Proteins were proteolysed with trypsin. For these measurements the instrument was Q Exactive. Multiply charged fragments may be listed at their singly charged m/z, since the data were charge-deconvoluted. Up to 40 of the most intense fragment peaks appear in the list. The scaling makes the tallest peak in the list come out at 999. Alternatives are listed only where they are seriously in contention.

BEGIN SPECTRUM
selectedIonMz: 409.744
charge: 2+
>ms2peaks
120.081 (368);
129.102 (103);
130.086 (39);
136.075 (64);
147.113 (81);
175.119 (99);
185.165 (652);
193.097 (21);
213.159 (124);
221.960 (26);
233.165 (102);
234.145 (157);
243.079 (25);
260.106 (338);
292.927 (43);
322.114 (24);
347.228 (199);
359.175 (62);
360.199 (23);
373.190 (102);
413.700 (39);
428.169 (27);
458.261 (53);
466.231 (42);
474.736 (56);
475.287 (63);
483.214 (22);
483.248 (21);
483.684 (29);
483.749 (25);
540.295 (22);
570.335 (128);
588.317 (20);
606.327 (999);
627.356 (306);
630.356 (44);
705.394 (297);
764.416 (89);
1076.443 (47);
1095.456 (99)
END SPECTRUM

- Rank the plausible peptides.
  * LVMQISK (confidence 0.99)

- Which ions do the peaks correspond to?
  y1-H2O 129.10, y1-NH3 130.09, y1 147.11, a2 185.17, b2 213.16, y2 234.15, internal-MQ 260.11, y3 347.23, internal-VMQ 359.18, internal-MQI 373.19, y4-NH3 458.26, y4 475.29, y5-H2O 588.32, y5 606.33, y6 705.39

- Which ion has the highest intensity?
  The signal at m/z 606.327 corresponds to y5, namely the last 5 residues (MQISK), charge 1+.

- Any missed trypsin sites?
  It has none.

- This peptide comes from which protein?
  Protein PLASTID MOVEMENT IMPAIRED 1 (PMI1, Q9C8E6), residues 553 to 559 (not unique: other genes encoding it, 2).